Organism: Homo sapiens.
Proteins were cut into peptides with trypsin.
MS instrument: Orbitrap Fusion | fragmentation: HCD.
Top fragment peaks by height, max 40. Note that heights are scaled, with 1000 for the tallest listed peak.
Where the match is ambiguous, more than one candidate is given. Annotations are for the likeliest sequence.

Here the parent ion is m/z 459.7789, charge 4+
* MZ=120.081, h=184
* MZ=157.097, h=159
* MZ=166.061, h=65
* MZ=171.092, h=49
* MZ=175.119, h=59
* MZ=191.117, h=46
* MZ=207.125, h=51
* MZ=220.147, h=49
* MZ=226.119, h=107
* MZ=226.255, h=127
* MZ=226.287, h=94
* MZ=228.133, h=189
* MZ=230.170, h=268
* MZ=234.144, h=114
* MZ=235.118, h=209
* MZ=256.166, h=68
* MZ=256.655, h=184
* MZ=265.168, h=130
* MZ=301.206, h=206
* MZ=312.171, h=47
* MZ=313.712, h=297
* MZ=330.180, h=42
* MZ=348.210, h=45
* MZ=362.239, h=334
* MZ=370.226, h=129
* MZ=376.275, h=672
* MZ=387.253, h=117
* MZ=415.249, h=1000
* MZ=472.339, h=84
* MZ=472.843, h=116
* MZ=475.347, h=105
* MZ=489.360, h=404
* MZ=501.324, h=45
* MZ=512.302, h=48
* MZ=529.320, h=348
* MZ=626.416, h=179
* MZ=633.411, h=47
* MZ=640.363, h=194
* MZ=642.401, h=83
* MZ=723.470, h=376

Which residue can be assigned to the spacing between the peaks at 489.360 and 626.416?
Measured gap 137.056 versus residue mass 137.059: a match to histidine (H).

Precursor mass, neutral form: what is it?
1835.086 Da; that is (m/z − 1.00728) times 4.

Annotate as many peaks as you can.
415.249 is b2; 376.275 is y1; 489.360 is y2; 723.470 is y4; 362.239 is y4^2; 313.712 is y3^2; 230.170 is whole tag; 235.118 is PH internal; 301.206 is b1; 640.363 is b4; 228.133 is QV internal; 120.081 is F immonium; 626.416 is y3; 157.097 is VG internal; 387.253 is a2; 226.119 is PQ internal; 256.166 is VGV internal; 207.125 is PH-28 internal; 512.302 is b3

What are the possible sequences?
(+229.16)-ANPQVGVAFPHIK(+229.16) (high, 99%)

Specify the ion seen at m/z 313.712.
Assignment for m/z 313.712: y3^2, i.e. the last 3 residues (HIK), charge 2+.

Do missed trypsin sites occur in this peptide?
No site was missed.